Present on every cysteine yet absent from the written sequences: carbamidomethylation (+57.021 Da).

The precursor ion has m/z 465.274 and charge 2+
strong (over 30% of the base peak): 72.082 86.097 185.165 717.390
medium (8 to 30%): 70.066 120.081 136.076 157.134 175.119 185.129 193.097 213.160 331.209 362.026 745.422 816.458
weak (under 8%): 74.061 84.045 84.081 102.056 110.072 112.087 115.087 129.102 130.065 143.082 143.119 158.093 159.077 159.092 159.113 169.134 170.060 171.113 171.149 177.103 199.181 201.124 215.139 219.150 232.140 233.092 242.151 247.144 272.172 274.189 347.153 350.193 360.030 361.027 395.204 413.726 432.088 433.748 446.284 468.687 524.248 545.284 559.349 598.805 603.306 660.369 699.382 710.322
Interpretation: LVGTLDGVR 85%
Elemental formula: C40H72N12O13
Backbone bonds with an ion: 6 of 8
Precursor neutral mass: 928.533 Da
Residues the ladder does not order: T4-D6
Annotated peaks:
86.097 L/I immonium
185.165 a(2)+
717.390 y(7)+
72.082 V immonium
175.119 y(1)+
331.209 y(3)+
213.160 b(2)+
816.458 y(8)+
74.061 T immonium
158.093 y(1)-NH3+
699.382 y(7)-H2O+
274.189 y(2)+
112.087 R-NH3 immonium
660.369 y(6)+
159.077 int GT
215.139 int TL
350.193 y(7)-H2O++

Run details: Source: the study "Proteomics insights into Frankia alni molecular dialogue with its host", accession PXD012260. The sample analysed here came from Frankia alni ACN14a. Sample details: strain: ACN14a. The digest was prepared with trypsin. Instrument = Q Exactive.